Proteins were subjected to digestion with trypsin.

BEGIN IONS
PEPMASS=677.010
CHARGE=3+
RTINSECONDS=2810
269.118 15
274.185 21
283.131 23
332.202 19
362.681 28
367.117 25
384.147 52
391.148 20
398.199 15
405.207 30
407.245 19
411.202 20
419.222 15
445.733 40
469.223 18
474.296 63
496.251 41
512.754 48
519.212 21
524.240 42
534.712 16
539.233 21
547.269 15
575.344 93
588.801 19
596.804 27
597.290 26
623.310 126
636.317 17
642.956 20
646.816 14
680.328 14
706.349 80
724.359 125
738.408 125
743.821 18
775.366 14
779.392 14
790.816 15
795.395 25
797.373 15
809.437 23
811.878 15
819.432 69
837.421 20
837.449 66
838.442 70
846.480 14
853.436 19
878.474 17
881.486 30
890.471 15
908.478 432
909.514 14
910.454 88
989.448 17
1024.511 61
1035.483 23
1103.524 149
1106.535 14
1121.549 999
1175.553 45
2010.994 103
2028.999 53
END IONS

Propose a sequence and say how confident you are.
TGDHLVTLAPNGDYTTVVR
Confidence: 99%

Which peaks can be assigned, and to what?
274.185: y2, 474.296: y4, 575.344: y5, 738.408: y6, 853.436: y7, 910.454: y8, 1024.511: y9, 512.754: y9(2+), 1121.549: y10, 596.804: y11(2+), 878.474: y16(2+), 524.240: b5, 623.310: b6, 724.359: b7, 362.681: b7(2+), 837.449: b8, 419.222: b8(2+), 908.478: b9, 588.801: b12(2+), 1103.524: y10-H2O, 1175.553: y11-NH3, 706.349: b7-H2O, 819.432: b8-H2O, 890.471: b9-H2O, 445.733: b9-H2O(2+), 496.251: a5, 384.147: internal PNGD

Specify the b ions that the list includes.
b5, b6, b7, b8, b9 and b12.

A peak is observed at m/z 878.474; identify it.
At m/z 878.474 the ion is y16(2+), which denotes the last 16 residues (HLVTLAPNGDYTTVVR), charge 2+.

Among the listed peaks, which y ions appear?
y2, y4, y5, y6, y7, y8, y9, y10, y11 and y16.